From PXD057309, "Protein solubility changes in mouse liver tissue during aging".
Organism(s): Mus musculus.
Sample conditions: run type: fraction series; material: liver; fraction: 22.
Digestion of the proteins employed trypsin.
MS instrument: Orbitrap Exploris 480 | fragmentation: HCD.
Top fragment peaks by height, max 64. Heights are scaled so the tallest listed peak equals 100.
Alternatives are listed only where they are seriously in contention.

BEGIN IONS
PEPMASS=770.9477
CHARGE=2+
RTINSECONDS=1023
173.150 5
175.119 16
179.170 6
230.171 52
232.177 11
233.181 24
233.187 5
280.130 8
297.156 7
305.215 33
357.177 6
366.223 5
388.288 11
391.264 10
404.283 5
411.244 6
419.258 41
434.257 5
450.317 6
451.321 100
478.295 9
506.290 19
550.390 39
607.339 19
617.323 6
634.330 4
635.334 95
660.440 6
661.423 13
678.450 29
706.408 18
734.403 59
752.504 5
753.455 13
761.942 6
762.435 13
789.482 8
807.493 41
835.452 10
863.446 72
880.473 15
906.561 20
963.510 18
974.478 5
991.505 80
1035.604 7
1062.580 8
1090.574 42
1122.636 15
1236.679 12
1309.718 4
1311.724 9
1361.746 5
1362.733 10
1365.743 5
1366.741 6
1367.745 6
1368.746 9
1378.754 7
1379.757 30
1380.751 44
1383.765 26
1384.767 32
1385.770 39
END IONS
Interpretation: [TMTpro]-NSEVEQVK[TMTpro] (99%)
Calculated monoisotopic mass: 1539.8754 Da | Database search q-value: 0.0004 | Order taken from the database: none
Fragment assignments: 451.321 y1; 550.390 y2; 678.450 y3; 807.493 y4; 906.561 y5; 1035.604 y6; 1122.636 y7; 419.258 b1; 506.290 b2; 635.334 b3; 734.403 b4; 863.446 b5; 991.505 b6; 1090.574 b7; 660.440 y3-18; 661.423 y3-17; 789.482 y4-18; 617.323 b3-18; 974.478 b6-17; 391.264 a1; 478.295 a2; 607.339 a3; 706.408 a4; 835.452 a5; 963.510 a6; 1062.580 a7; 761.942 parent-18^2+; 762.435 parent-17^2+; 357.177 internal VEQ; 305.215 intact tag